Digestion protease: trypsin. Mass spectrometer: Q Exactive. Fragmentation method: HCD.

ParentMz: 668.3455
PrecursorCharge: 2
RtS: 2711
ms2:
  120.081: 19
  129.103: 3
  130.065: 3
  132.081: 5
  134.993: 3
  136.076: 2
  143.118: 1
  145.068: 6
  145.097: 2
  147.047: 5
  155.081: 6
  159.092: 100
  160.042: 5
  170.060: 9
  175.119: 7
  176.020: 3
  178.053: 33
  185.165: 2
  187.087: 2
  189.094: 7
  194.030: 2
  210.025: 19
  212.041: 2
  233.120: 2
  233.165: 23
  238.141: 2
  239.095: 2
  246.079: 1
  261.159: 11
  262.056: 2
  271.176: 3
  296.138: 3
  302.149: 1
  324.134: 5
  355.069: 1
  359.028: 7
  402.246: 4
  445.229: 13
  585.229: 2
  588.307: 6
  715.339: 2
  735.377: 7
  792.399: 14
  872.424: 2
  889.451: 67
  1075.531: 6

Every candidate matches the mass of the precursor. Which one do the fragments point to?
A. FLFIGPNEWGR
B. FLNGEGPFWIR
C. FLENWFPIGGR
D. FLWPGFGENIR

D
Matching b and y ions: 3 for A, 4 for B, 4 for C and 9 for D.

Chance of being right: 0.99
Ions assigned: 159.092 (Imm-W), 889.451 (y8), 233.165 (a2), 120.081 (Imm-F), 792.399 (y7), 445.229 (y8++), 261.159 (b2), 735.377 (y6), 175.119 (y1), 1075.531 (y9), 588.307 (y5), 155.081 (internal-PG), 402.246 (y3), 271.176 (y2-NH3), 872.424 (y8-NH3), 302.149 (internal-PGF)